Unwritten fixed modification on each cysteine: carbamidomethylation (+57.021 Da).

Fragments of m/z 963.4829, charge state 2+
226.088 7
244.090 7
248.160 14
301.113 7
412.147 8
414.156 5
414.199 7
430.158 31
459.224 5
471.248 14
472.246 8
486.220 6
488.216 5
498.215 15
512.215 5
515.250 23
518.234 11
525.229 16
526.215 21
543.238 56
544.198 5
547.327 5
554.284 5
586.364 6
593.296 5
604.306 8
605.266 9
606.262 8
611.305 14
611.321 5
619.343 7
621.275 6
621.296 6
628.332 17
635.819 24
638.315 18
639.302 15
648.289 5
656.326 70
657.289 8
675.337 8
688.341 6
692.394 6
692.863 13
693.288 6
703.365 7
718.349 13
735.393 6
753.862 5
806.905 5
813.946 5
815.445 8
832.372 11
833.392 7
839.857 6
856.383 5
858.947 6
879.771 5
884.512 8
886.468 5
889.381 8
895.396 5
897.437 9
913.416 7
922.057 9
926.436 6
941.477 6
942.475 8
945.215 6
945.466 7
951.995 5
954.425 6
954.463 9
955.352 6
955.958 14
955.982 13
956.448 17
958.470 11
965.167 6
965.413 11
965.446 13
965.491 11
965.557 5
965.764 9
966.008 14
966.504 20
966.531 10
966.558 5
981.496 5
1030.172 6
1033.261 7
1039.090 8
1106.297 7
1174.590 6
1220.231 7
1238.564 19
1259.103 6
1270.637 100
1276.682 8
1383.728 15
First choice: GQDEILPIDLNLSNDNR (prob. 99%)
Mods: none | Calculated monoisotopic mass: 1924.9490 Da | Mass error: +1.1 ppm | Intensity explained: 44% | Backbone bonds with an ion: 8 of 16
Fragment annotation: 301.113 -> b3, 412.147 -> b4-H2O, 430.158 -> b4, 471.248 -> int. DEIL, 486.220 -> int. QDEI, 515.250 -> a5, 518.234 -> y4, 525.229 -> b5-H2O, 526.215 -> b5-NH3, 543.238 -> b5, 605.266 -> y5, 628.332 -> a6, 635.819 -> y11(2+), 638.315 -> b6-H2O, 639.302 -> b6-NH3, 656.326 -> b6, 718.349 -> y6, 945.466 -> y8, 954.463 -> p-H2O(2+), 981.496 -> b9, 1270.637 -> y11, 1383.728 -> y12

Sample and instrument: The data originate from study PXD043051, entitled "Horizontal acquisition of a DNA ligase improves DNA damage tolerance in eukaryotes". Source organism: Adineta vaga. Recorded for this sample: material: whole animal soluble protein extract. For digestion, trypsin was used. Recorded on timsTOF Pro.